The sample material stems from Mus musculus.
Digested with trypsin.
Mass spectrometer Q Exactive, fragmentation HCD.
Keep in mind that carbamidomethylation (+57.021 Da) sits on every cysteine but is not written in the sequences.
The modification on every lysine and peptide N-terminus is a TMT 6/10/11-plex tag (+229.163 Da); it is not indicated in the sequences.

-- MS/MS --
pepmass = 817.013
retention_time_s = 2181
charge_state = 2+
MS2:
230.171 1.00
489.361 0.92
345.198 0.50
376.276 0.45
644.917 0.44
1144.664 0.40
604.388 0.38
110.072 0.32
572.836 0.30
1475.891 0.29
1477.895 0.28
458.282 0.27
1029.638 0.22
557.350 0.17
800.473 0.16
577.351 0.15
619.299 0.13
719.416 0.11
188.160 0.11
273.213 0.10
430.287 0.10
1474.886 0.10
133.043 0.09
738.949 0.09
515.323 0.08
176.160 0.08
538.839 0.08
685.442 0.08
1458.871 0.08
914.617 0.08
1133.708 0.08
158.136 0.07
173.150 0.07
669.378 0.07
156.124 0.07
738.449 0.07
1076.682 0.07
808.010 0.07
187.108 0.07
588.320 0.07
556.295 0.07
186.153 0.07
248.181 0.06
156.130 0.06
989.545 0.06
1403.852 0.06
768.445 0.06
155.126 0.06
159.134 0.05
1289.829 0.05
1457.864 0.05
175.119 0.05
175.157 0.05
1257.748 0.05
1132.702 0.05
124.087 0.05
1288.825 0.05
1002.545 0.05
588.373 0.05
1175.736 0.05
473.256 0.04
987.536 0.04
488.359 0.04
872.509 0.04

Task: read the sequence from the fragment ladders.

In neutral form, the 2+ precursor at m/z 817.013 has a mass of 1632.011 Da.

Here is the y series, read from the C-terminus and starting from water plus a proton (19.018):
y1 376.276: +357.258 = K(+229.16)
y2 489.361: +113.085 = L/I
y3 604.388: +115.027 = D
y4 719.416: +115.028 = D
y5 1076.682: +357.266 = K(+229.16)
y6 1175.736: +99.054 = V
y7 1288.825: +113.089 = L/I
The whole peptide (MH+) lies 344.19 above the last y ion, matching D with the terminal +229.16

b series, read from the N-terminus, beginning at a proton (1.007):
b1 345.198: +344.191 = D with the terminal +229.16
b2 458.282: +113.084 = L/I
b3 557.350: +99.068 = V
b4 914.617: +357.267 = K(+229.16)
b5 1029.638: +115.021 = D
b6 1144.664: +115.026 = D
b7 1257.748: +113.084 = L/I
Spacing between the final b ion and MH+ minus water: 357.26 = K(+229.16)

The spectrum is assigned to DLVKDDIK, calculated mass 1632.007 Da. The mass differences alone cannot distinguish L from I.

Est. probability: 99%
Fragment ions:
- y1, 376.276
- y2, 489.361
- y3, 604.388
- y4, 719.416
- y5, 1076.682
- y5^2, 538.839
- y6, 1175.736
- y6^2, 588.373
- y7, 1288.825
- y7^2, 644.917
- b1, 345.198
- b2, 458.282
- b3, 557.350
- b4, 914.617
- b5, 1029.638
- b5^2, 515.323
- b6, 1144.664
- b6^2, 572.836
- b7, 1257.748
- a2, 430.287
- precursor-H2O^2, 808.010
- internal-KDD, 588.320
- internal-LVKD, 685.442
- intact tag, 230.171
- y7+i, 1289.829